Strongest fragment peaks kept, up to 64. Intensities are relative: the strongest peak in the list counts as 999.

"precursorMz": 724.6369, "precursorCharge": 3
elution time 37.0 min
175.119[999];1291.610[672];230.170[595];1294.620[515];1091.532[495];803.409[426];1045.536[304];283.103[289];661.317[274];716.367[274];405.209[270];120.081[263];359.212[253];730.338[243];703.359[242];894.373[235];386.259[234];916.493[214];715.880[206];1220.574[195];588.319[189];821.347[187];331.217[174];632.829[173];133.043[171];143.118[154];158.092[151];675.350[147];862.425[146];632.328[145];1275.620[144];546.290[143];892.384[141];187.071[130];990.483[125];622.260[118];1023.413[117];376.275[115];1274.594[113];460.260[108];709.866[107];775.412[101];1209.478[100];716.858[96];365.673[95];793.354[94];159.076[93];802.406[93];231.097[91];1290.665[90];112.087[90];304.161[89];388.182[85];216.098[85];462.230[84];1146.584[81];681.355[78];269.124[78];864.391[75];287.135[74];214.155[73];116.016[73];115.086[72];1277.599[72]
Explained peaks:
112.087 imm R-NH3
133.043 imm C(cam)
158.092 y_1-NH3
175.119 y_1
230.170 tag ion
287.135 y_2-NH3
304.161 y_2
386.259 b_2
462.230 y_4
546.290 b_3
622.260 y_5
661.317 b_4
793.354 a_5
821.347 b_5
864.391 a_6
892.384 b_6
894.373 y_8
1023.413 y_9
1209.478 y_11
Best candidate: [TMT6plex]-GVC[Carbamidomethyl]DC[Carbamidomethyl]AAGEEGSQC[Carbamidomethyl]SAER (very high)
Modifications: a TMT 6/10/11-plex tag on the N-terminus, carbamidomethylation on C3, carbamidomethylation on C5 and carbamidomethylation on C14
Monoisotopic mass: 2170.8881 Da
Mass error: +0.4 ppm
Taxon: Drosophila melanogaster
Measured neutral mass: 2170.889 Da
Order taken from the database: G1-V2, G8-E9, G11-Q13, S15-A16

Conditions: Sample organism: Drosophila melanogaster. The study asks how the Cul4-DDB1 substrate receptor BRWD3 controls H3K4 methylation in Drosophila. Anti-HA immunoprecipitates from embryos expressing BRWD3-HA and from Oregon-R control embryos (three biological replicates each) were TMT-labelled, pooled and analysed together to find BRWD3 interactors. Experimental condition: material: embryos; time: 18-24 h after egg laying; extract: anti-HA immunoprecipitation; mixed conditions: BRWD3-HA IP and Oregon-R control IP, 3 replicates each. The proteins underwent trypsin digestion. Instrument: Orbitrap Fusion (fragmentation by HCD).